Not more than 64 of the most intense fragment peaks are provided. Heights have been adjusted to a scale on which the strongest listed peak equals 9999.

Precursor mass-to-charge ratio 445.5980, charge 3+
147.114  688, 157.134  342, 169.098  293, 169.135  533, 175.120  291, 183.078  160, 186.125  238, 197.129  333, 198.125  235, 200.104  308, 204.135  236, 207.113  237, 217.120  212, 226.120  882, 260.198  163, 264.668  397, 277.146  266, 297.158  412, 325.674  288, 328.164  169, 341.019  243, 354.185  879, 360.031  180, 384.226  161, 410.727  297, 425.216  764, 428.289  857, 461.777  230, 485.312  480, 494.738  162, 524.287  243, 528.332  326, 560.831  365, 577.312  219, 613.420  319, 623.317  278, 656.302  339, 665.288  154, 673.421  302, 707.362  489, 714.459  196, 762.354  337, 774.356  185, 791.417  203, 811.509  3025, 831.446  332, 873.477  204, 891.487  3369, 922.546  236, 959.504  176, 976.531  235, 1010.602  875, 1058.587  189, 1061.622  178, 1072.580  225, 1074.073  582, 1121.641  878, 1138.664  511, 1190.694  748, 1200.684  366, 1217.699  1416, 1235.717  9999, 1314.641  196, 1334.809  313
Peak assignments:
* 1235.717 = y11
* 811.509 = y7
* 1217.699 = y11-H2O
* 226.120 = internal-PQ
* 1121.641 = y10-NH3
* 1010.602 = y9
* 428.289 = y4
* 425.216 = internal-PQAQ
* 147.114 = y1
* 169.135 = a2
* 1138.664 = y10
* 297.158 = internal-PQA
* 560.831 = y10-H2O²⁺
* 197.129 = b2
* 200.104 = internal-QA
* 169.098 = internal-PA
* 623.317 = internal-PQAQPT
* 524.287 = b5
* 922.546 = y8-NH3
* 198.125 = internal-PQ-CO
* 461.777 = y8-NH3²⁺
* 714.459 = y6
* 328.164 = internal-QAQ
* 260.198 = y2
* 384.226 = internal-PTK[Carbamidomethyl]
ID: VPQAQPTK[Carbamidomethyl]PALK (moderate)

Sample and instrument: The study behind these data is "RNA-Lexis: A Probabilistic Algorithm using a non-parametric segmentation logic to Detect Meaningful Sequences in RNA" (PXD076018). The sample was sourced from Homo sapiens. Digestion protease: trypsin. Run on Orbitrap Exploris 480. Peaks come from MaxQuant's processed lists, in which most multiply charged fragments are given as 1+.